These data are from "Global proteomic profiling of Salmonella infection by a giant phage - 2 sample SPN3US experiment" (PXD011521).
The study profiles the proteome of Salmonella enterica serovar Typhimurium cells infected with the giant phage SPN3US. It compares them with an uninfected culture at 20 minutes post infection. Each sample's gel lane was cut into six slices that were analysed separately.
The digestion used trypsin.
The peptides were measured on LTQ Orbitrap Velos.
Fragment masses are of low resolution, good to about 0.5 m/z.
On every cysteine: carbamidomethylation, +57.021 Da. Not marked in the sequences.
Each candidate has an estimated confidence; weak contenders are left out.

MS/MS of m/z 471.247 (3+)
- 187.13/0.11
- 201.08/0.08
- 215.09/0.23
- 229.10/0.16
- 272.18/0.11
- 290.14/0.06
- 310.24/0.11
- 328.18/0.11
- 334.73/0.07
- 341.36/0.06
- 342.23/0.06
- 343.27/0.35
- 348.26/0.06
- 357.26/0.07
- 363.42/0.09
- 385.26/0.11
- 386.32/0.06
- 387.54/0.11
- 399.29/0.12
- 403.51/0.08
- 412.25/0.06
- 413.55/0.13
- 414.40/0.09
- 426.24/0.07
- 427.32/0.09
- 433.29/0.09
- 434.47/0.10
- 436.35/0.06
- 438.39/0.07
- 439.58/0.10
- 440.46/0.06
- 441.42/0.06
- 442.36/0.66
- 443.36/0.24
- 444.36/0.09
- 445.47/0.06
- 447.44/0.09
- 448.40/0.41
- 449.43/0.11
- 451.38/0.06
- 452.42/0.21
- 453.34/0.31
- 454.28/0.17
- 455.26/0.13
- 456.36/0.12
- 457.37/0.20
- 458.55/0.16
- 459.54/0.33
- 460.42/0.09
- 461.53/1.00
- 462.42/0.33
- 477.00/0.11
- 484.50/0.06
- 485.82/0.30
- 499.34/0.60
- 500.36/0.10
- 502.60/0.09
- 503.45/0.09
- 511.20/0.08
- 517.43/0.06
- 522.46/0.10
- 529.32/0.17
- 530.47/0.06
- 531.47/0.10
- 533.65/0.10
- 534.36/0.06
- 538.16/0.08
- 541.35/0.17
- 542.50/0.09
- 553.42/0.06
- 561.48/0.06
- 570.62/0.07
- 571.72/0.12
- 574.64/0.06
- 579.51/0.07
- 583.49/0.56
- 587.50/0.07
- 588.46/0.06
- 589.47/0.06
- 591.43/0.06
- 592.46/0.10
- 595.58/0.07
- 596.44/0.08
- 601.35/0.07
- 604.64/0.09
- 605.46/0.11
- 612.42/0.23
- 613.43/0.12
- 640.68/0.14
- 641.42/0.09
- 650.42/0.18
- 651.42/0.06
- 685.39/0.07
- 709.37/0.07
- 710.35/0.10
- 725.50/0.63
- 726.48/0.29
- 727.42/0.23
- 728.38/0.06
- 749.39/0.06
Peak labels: 272.18 -> y2 +PR, 385.26 -> y3 +L, 442.36 -> y4 +G, 499.34 -> y5 +G, 685.39 -> y6 +W, 343.27 -> y6^2, 592.46 -> y11^2, 229.10 -> b2 +ID, 328.18 -> b3 +V, 529.32 -> b5 +NS, 457.37 -> b8^2 +PTW, 310.24 -> b3-H2O, 709.37 -> b7-H2O, 448.40 -> b8-H2O^2, 485.82 -> y9^2 or b9^2, 443.36 -> y4 iso1, 500.36 -> y5 iso1, 530.47 -> b5 iso1
Peptide matches:
- IDVNSPTWGGLPR [99%]
Modifications: none
Calculated monoisotopic mass: 1410.7256 Da
Matched intensity: 27%
Backbone bonds with an ion: 8 of 12
Order not shown by the fragments: I1-D2, N4-S5, P6-T7, P12-R13